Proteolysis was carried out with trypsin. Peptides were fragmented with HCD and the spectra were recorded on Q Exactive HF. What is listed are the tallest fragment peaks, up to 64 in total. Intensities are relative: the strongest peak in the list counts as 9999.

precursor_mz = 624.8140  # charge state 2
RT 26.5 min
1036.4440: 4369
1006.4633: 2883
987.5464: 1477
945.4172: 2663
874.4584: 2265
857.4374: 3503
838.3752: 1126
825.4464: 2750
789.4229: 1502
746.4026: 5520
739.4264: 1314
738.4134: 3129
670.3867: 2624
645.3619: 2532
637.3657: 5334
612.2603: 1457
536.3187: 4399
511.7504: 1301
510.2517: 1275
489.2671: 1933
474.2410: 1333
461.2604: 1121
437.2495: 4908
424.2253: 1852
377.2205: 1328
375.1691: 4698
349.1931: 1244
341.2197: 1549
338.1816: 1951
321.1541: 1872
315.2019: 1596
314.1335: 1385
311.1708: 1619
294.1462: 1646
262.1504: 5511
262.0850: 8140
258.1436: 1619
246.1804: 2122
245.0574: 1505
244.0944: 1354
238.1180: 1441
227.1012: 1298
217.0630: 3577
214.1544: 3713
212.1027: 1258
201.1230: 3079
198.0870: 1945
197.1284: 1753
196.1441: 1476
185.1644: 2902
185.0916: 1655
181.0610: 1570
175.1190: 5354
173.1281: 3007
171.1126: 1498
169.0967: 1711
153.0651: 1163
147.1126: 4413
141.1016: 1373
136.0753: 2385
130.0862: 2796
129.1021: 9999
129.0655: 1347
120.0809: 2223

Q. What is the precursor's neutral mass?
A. The value is 1247.613 Da, the product of (m/z − 1.00728) and 2.

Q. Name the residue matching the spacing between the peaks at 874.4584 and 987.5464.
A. The difference is 113.0880, which corresponds to leucine or isoleucine (L/I), residue mass 113.0841.

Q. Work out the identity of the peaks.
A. {"y1 +K": 147.1126, "y2 +V": 246.1804, "y4 +NE": 489.2671, "y6 +GV": 645.3619, "y7 +T": 746.4026, "y8 +Q": 874.4584, "y9 +L": 987.5464, "b2 +M[Oxidation]N": 262.0850, "b3 +L": 375.1691, "y1-H2O": 129.1021, "y1-NH3": 130.0862, "y8-NH3": 857.4374, "b2-CH4SO": 198.0870, "b2-NH3": 245.0574, "b3-CH4SO": 311.1708, "int. TGV": 258.1436}

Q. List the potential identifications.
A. M[Oxidation]NLQTGVNEVK
Certainty: firm